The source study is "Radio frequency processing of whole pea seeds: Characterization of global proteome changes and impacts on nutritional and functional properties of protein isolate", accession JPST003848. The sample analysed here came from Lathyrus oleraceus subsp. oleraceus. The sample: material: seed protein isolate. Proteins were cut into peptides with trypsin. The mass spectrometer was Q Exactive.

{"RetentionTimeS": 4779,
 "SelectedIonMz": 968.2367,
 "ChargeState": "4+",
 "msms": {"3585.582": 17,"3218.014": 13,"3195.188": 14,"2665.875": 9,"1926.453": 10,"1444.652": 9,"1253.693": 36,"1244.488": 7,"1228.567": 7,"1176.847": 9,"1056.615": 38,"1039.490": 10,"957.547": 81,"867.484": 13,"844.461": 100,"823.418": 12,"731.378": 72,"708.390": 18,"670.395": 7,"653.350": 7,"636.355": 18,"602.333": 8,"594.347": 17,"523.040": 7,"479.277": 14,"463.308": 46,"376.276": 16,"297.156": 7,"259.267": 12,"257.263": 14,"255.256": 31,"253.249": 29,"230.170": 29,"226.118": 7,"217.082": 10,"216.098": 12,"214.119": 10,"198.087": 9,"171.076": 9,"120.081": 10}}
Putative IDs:
#1 [TMT6plex]-VGSEELIVNTLVTGNSEELNVSESTSEDNMSK[TMT6plex] (confidence 90%)
Modifications: a TMT 6/10/11-plex tag on the N-terminus and a TMT 6/10/11-plex tag on K32 | Formula: C155[13C]8H271N39[15N]2O64S | Precursor mass error: +0.9 ppm | Protein: Class IV aminotransferase (KIW84_065631, A0A9D4WF87) | Protein positions: 126-157 | Species: Pisum sativum | Precursor neutral mass: 3868.918 Da | Order not fixed by the main ion series: V1-E4, N9-T25, S26-E27
What each peak is: 376.276 y1 +K[TMT6plex]; 463.308 y2 +S; 594.347 y3 +M; 708.390 y4 +N; 823.418 y5 +D; 1039.490 y7 +SE; 602.333 b4; 731.378 b5 +E; 844.461 b6 +L; 957.547 b7 +I; 1056.615 b8 +V; 1253.693 b10-H2O; 198.087 int NT-H2O; 214.119 int VN; 216.098 int NT; 217.082 int SE; 230.170 intact tag